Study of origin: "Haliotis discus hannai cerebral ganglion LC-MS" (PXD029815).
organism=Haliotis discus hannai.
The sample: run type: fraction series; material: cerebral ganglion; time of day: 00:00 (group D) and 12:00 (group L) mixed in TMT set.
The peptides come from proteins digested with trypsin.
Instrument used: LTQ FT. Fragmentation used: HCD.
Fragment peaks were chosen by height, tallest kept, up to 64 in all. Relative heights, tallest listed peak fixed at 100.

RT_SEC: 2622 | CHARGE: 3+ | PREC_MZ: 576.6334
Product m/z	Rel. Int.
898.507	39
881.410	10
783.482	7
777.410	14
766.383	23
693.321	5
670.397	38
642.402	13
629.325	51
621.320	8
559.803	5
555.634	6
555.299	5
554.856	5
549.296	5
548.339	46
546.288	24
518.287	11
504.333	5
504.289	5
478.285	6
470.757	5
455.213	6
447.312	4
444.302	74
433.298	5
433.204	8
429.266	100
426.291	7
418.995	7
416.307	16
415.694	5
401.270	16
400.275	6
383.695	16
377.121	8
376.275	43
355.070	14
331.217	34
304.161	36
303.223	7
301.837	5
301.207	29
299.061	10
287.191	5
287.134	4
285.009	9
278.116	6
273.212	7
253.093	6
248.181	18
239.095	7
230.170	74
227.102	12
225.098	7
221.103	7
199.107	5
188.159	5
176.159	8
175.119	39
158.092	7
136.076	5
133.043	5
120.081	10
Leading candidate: (+229.16)-TIPELDHM(+15.99)LEER
Est. probability: 99%
Precursor error: +1.2 ppm
Explained intensity: 54%
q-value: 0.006
Precursor neutral mass: 1726.878 Da
Assigned peaks: [(175.119, "y1"), (304.161, "y2"), (433.204, "y3"), (546.288, "y4"), (693.321, "y5"), (415.694, "y6^2+"), (331.217, "b1"), (444.302, "b2"), (670.397, "b4"), (783.482, "b5"), (898.507, "b6"), (518.287, "b7^2+"), (158.092, "y1-NH3"), (287.134, "y2-NH3"), (629.325, "y5-CH4SO"), (766.383, "y6-CH4SO"), (383.695, "y6-CH4SO^2+"), (881.410, "y7-CH4SO"), (426.291, "b2-H2O"), (303.223, "a1"), (416.307, "a2"), (642.402, "a4"), (555.299, "precursor-CH4SO^3+"), (455.213, "internal PELD"), (230.170, "whole tag"), (555.634, "precursor-CH4SO^3+ 13C")]